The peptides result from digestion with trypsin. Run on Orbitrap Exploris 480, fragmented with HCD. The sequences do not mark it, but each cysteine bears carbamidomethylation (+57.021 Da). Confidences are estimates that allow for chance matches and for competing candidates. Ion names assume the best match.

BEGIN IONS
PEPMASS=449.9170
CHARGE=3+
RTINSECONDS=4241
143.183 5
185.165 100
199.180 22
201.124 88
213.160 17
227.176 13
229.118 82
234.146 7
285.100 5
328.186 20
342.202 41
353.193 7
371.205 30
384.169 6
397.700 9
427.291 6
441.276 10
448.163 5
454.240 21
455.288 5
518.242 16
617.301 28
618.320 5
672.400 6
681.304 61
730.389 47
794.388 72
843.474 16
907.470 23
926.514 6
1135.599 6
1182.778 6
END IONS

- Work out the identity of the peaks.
  a2+ at 185.165 | int LI-CO at 199.180 | int ID-CO at 201.124 | b2+ at 213.160 | int LI at 227.176 | int ID at 229.118 | y2+ at 234.146 | int M[Oxidation]H at 285.100 | b3+ at 328.186 | int IDL at 342.202 | y3-H2O+ at 353.193 | y3+ at 371.205 | y6++ at 397.700 | b4+ at 441.276 | int YM[Oxidation]H at 448.163 | y7++ at 454.240 | int IDLI at 455.288 | y4+ at 518.242 | y5-CH4SO+ at 617.301 | y5+ at 681.304 | y6-CH4SO+ at 730.389 | y6+ at 794.388 | y7-CH4SO+ at 843.474 | y7+ at 907.470 | y9+ at 1135.599

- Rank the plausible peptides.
  VIDLIIYM[Oxidation]HSK
Assignment confidence: 99%
Alternatives: -

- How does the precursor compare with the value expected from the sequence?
  The calculated m/z comes out at 449.9162, for an error of +1.7 ppm.

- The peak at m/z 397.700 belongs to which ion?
  m/z 397.700 is identified as y6++, representing the last 6 residues (IYMHSK), charge 2+.